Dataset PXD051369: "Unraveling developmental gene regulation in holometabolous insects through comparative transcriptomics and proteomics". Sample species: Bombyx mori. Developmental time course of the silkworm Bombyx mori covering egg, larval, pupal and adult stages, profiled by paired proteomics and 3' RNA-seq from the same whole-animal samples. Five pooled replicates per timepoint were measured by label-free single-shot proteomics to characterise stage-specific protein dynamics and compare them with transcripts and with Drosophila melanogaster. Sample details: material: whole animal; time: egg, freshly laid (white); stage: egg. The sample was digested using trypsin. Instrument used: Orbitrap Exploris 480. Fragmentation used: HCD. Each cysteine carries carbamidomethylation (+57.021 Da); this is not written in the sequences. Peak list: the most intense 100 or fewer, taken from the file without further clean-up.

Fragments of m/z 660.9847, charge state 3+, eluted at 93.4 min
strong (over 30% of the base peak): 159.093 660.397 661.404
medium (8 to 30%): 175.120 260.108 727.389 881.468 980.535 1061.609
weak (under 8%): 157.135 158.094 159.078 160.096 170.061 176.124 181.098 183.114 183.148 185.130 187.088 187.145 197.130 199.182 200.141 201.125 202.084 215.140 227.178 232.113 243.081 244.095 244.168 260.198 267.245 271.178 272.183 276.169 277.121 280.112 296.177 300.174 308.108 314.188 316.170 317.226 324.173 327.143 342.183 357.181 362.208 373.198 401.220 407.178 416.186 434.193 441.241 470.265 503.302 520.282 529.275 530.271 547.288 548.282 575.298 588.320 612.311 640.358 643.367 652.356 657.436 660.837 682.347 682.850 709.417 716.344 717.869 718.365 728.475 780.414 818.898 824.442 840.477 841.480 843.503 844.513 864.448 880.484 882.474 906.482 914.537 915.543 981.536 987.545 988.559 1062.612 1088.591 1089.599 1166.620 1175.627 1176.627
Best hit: GTWSDAGMSTFLSHQVTR
Estimated confidence: 99%
Modified residues: none
Formula: C85H129N25O28S
Calculated mass: 1979.9160 Da
Bond coverage: 13 of 17
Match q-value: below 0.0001
Annotation: 158.09: y1-NH3, 159.08: b2, 159.09: imm W, 160.10: imm W M+1, 175.12: y1, 176.12: y1 M+1, 244.10: internal-DAG, 276.17: y2, 362.21: internal-TFL, 503.30: y4, 588.32: y10++, 640.36: y5, 682.35: y12++, 682.85: y12++ M+1, 717.87: y13++, 718.37: y13++ M+1, 727.39: y6, 818.90: y15++, 840.48: y7, 841.48: y7 M+1, 987.55: y8, 1088.59: y9, 1089.60: y9 M+1, 1175.63: y10, 1176.63: y10 M+1
Likely interfering peptide: VCFADAGLQVIK (2+), giving 260.11: b2, 260.20: y2, 407.18: b3, 657.44: y6, 728.48: y7, 843.50: y8, 914.54: y9, 1061.61: y10